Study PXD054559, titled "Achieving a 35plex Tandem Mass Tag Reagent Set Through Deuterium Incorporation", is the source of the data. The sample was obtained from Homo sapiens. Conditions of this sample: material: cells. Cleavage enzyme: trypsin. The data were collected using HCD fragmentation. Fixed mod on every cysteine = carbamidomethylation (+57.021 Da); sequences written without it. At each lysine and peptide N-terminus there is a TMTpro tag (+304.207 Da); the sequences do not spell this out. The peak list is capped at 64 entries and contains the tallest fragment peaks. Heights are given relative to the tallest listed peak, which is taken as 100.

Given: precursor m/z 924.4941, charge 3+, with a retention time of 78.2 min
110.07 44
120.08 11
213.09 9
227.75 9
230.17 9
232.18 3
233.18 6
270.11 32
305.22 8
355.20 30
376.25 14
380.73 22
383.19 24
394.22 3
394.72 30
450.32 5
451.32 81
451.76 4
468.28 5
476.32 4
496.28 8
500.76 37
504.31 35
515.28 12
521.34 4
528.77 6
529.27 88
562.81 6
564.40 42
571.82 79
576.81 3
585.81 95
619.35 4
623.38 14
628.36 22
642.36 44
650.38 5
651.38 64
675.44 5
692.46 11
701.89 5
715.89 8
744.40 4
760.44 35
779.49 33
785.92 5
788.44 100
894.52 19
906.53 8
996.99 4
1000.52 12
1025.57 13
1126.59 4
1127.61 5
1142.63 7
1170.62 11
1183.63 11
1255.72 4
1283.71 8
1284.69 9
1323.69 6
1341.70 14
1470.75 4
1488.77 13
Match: AQFHPDGLIFGTGTMDSQIK (99%)
Explained intensity: 80% | Backbone bonds with an ion: 17 of 19 | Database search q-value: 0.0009 | Protein: Pre-mRNA-processing factor 19 (PRPF19, Q9UMS4) | Taxon: Homo sapiens | Observed mass: 2770.460 Da | Peptide ends: one end was not made by the enzyme | Order taken from the database: P5-D6, G13-T14
Explained peaks: 110.07 -> imm H | 120.08 -> imm F | 213.09 -> int. PD | 270.11 -> int. PDG | 305.22 -> tag ion | 376.25 -> b1+ | 383.19 -> int. PDGL | 394.72 -> b4++ | 451.32 -> y1+ | 476.32 -> a2+ | 496.28 -> int. PDGLI | 500.76 -> b6++ | 504.31 -> b2+ | 529.27 -> b7++ | 564.40 -> y2+ | 576.81 -> b8-H2O++ | 585.81 -> b8++ | 623.38 -> a3+ | 642.36 -> b9++ | 651.38 -> b3+ | 675.44 -> y3-NH3+ | 692.46 -> y3+ | 715.89 -> b10++ | 744.40 -> b11++ | 760.44 -> a4+ | 779.49 -> y4+ | 785.92 -> b12-H2O++ | 788.44 -> b4+ | 894.52 -> y5+ | 996.99 -> b16++ | 1000.52 -> b6+ | 1025.57 -> y6+ | 1142.63 -> a8+ | 1170.62 -> b8+ | 1183.63 -> y8+ | 1255.72 -> a9+ | 1283.71 -> b9+ | 1284.69 -> y9+ | 1323.69 -> y10-H2O+ | 1341.70 -> y10+ | 1488.77 -> y11+